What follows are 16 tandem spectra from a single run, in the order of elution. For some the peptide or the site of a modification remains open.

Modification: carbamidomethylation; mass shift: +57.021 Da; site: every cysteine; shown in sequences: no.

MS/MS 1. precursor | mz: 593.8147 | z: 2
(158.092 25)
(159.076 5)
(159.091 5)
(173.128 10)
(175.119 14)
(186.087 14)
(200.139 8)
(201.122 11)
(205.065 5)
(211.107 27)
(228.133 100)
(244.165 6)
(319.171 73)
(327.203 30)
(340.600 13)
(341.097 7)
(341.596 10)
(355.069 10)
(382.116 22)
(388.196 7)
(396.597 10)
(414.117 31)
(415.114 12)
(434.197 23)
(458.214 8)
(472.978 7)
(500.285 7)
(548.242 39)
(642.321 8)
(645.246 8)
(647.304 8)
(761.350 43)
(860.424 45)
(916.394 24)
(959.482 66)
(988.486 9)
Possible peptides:
1. VQVVNVNN[Deamidated]GSR | 0.90
Formula: C48H83N17O18 | Theoretical neutral mass: 1185.6102 Da | Cleavages seen: 8 of 10 | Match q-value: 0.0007
Peak labels: y1 (175.119) | y3 (319.171) | y4 (434.197) | y5 (548.242) | y6 (647.304) | y7 (761.350) | y8 (860.424) | y9 (959.482) | b2 (228.133) | b3 (327.203) | y1-NH3 (158.092) | b2-NH3 (211.107) | a2 (200.139)

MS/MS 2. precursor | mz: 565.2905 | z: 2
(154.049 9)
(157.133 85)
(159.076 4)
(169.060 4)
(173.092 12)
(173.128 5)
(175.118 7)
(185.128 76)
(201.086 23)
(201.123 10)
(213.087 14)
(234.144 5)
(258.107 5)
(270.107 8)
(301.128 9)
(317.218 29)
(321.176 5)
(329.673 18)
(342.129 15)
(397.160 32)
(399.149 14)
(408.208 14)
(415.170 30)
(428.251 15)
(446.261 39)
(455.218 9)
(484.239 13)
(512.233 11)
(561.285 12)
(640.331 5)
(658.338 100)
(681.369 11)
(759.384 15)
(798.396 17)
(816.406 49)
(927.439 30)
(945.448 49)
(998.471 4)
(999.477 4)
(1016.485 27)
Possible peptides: none found

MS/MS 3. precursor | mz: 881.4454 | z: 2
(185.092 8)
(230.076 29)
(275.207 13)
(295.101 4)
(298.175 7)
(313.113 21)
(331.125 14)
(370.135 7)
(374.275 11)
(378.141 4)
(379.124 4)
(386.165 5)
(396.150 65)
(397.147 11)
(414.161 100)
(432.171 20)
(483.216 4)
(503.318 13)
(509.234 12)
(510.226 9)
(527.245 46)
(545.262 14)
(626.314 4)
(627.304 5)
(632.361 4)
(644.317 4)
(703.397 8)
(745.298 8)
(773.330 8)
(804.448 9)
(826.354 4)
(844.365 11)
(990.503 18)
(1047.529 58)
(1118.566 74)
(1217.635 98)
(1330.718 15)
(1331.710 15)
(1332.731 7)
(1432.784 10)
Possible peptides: none found

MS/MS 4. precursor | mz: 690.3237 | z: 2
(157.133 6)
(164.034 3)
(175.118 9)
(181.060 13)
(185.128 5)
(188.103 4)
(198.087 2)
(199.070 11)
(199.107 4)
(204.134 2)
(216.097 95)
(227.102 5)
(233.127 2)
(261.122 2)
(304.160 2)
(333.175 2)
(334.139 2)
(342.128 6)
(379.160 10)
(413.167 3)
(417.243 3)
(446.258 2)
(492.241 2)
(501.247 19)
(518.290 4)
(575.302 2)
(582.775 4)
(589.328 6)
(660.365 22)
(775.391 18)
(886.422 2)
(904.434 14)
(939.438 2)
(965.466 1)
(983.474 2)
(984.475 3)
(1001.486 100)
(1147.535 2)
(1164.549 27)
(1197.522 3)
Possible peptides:
1. QSYPEVVDHQR and a sodium ion in place of a proton (+21.982 Da), position not fixed by the fragments | 0.80
2. SQYPEVVDHQR with a sodium ion in place of a proton (+21.982 Da); the site is not settled | 0.10
These differ by one swap of neighbours.
Peak labels (top candidate): y1 (175.118) | y6 (775.391) | y7 (904.434) | y8 (1001.486) | y8²⁺ (501.247) | y9 (1164.549) | y9²⁺ (582.775) | b2 (216.097) | b3 (379.160) | y7-H2O (886.422) | y8-H2O (983.474) | y8-NH3 (984.475) | y8-H2O²⁺ (492.241) | y9-NH3 (1147.535) | b2-H2O (198.087) | b2-NH3 (199.070) | a2 (188.103) | internal PE-CO (199.107) | internal PE (227.102)

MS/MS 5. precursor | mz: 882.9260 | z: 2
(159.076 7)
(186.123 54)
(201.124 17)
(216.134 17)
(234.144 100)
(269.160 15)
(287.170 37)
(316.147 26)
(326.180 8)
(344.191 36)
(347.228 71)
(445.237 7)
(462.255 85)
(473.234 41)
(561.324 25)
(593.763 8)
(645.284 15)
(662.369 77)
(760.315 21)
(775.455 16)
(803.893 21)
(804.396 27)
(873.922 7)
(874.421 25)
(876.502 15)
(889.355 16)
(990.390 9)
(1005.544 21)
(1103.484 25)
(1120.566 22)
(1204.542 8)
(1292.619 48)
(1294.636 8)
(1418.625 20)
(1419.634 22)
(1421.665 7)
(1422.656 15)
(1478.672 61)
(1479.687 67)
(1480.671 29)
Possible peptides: not identified

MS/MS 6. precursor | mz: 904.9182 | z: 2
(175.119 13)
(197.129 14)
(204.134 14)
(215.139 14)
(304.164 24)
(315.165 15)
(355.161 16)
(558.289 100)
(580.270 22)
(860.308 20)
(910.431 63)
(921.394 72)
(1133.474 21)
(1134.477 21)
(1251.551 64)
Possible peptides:
1. LTVGYAAPDPEDPQEGK with a sodium ion in place of a proton (+21.982 Da); the site is not settled | 0.40
Peak labels: y2 (204.134) | y5 (558.289) | y8 (921.394) | y10 (1133.474) | b2 (215.139) | b12 (1251.551) | y3-H2O (315.165) | b2-H2O (197.129) | internal PQE (355.161) | y10 iso1 (1134.477)

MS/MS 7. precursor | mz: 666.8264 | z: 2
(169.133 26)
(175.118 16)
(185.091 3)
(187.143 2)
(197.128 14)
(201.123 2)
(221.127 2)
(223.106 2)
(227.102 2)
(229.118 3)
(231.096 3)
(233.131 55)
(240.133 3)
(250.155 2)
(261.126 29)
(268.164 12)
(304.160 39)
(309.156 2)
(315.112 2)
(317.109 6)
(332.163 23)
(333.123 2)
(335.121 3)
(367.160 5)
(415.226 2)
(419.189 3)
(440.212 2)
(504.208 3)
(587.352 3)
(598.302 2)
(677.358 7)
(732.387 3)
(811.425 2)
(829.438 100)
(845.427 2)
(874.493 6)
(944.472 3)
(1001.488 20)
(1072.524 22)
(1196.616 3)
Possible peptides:
1. M[Oxidation]LAGDPSILDER | 0.99
Formula: C55H93N15O21S | Theoretical neutral mass: 1331.6391 Da | Cleavages seen: 8 of 11 | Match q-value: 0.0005 | Termini: one end was not made by the enzyme
Peak labels: y1 (175.118) | y2 (304.160) | y3 (419.189) | y6 (732.387) | y7 (829.438) | y7²⁺ (415.226) | y8 (944.472) | y9 (1001.488) | y10 (1072.524) | b2 (261.126) | b3 (332.163) | b5 (504.208) | y7-H2O (811.425) | b2-CH4SO (197.128) | b3-CH4SO (268.164) | b5-CH4SO (440.212) | a2 (233.131) | internal PS (185.091) | internal SI (201.123) | internal LD (229.118)

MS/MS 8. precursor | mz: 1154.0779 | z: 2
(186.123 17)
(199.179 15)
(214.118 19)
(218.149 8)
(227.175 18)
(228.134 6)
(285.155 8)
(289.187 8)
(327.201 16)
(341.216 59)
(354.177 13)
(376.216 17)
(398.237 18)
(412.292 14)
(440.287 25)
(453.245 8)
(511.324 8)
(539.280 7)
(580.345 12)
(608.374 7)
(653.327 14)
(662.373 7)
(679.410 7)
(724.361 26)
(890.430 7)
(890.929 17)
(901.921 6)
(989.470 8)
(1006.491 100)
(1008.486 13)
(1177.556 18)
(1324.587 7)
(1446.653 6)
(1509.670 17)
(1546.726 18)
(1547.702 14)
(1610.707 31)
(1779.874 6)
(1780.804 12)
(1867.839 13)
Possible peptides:
1. IINIASVTGQMGNPGQANYSAAK at M+2 | 0.40
2. IINIASVTGQ[Deamidated]MGNPGQANYSAAK at M+1 | 0.30
3. IIN[Deamidated]IASVTGQMGNPGQANYSAAK at M+1 | 0.15
The extra dalton could be deamidation or an isotope peak.
Peak labels (top candidate): y2 (218.149) | y3 (289.187) | y4 (376.216) | y5 (539.280) | y6 (653.327) | y7 (724.361) | y10 (1006.491) | y12 (1177.556) | y18 (1780.804) | b2 (227.175) | b3 (341.216) | y10-NH3 (989.470) | a2 (199.179) | internal IN (228.134) | internal PGQA (354.177)

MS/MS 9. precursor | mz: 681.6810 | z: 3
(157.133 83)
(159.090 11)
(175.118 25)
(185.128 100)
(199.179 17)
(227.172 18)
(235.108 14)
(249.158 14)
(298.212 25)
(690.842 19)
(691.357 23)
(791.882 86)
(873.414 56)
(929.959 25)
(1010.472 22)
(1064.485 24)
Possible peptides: none found

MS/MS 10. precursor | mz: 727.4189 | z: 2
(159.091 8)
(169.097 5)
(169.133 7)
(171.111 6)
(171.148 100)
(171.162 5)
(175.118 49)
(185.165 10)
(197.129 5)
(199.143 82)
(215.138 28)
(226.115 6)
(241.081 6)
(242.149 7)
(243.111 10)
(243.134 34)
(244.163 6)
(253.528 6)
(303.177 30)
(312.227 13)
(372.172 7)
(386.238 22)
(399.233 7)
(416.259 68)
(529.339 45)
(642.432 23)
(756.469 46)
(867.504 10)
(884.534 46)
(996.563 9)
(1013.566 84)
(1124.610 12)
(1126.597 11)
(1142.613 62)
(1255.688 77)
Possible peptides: not identified

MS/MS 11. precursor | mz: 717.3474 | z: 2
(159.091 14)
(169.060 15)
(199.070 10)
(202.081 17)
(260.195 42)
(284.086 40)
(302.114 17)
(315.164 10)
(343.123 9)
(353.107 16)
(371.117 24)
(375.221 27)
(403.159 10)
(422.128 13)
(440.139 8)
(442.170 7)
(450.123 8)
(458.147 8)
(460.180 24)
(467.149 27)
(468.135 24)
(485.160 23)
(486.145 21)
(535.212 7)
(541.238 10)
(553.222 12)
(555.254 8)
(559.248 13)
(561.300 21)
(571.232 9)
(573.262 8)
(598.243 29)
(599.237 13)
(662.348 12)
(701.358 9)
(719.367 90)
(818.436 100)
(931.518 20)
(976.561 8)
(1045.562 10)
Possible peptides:
1. DS[Formyl]NGTLVMEALQK | 0.20
2. DSNGT[Formyl]LVMEALQK | 0.20
Same sequence; the site is what is uncertain.
Peak labels (top candidate): y6 (719.367) | y7 (818.436) | y8 (931.518) | y6-H2O (701.358) | b5-H2O (485.160) | b5-NH3 (486.145) | b6-H2O (598.243) | b6-NH3 (599.237)

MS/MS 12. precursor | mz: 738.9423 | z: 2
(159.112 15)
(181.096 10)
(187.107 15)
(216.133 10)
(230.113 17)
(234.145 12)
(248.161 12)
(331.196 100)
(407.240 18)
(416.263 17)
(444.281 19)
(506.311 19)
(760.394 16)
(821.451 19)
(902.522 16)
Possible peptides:
1. GVIHVIDSVIIPSK | 0.90
Formula: C68H117N17O19 | Theoretical neutral mass: 1475.8712 Da | Cleavages seen: 6 of 13 | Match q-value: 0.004 | Termini: one end was not made by the enzyme
Peak labels: y2 (234.145) | y3 (331.196) | y4 (444.281) | b4 (407.240) | b5 (506.311) | b8 (821.451) | y2-H2O (216.133) | internal SV-CO (159.112) | internal SV (187.107)

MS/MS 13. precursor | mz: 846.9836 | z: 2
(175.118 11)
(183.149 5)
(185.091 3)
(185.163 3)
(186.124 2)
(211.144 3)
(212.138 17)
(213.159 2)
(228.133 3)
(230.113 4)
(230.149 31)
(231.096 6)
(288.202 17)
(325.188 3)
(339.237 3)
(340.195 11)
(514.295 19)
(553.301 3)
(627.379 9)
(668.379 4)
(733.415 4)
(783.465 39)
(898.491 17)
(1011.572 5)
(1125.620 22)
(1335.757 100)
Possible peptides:
1. GATKPINLDGVVPE[Methyl]LR | 0.25
Peak labels: y1 (175.118) | y2 (288.202) | y5 (627.379) | y7 (783.465) | y8 (898.491) | y9 (1011.572) | y10 (1125.620) | y12 (1335.757) | y12²⁺ (668.379) | b3 (230.113) | b4-H2O (340.195) | internal PI-CO (183.149) | internal PI (211.144) | internal TK-H2O (212.138) | internal IN (228.133) | internal TK (230.149) | internal KPI (339.237)

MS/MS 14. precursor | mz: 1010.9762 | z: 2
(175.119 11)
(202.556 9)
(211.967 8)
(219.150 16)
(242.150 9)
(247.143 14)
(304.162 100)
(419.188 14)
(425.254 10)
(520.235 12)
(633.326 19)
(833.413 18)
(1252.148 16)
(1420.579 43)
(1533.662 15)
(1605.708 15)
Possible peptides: none found

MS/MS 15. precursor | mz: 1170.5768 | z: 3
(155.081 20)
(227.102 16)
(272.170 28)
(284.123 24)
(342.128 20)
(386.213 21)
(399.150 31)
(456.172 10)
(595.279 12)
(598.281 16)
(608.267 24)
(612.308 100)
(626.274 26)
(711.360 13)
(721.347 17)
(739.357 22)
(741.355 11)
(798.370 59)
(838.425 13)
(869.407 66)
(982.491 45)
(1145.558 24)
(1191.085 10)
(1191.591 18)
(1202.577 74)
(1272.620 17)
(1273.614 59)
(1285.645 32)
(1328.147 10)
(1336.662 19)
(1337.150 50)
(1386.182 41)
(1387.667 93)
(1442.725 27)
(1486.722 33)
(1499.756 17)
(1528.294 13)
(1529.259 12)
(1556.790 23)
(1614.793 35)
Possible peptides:
1. GPDDGGLIVQYKPAK[Formyl]QWQINAGYLAGEPENPR | 0.35
Peak labels: y2 (272.170) | y3 (386.213) | y5 (612.308) | y6 (741.355) | y7 (798.370) | y8 (869.407) | y9 (982.491) | y10 (1145.558) | y11 (1202.577) | y12 (1273.614) | y13 (1387.667) | b2 (155.081) | y5-NH3 (595.279) | internal EP (227.102) | internal GEP (284.123)

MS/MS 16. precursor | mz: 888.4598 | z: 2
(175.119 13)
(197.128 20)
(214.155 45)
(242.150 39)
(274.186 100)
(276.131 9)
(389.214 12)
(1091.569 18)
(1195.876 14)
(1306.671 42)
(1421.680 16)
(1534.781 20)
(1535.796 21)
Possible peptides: no reliable match

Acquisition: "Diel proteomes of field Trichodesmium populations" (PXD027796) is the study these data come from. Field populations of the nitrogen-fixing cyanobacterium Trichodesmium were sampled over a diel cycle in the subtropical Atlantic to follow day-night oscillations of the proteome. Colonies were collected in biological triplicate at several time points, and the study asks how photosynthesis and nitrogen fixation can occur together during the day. The sample: organism: Trichodesmium; material: colonies of mixed morphology; setting: open ocean surface, subtropical Atlantic; extract: SDS protein extract, tryptic digest. The digest was prepared with trypsin. Data acquired on Q Exactive HF.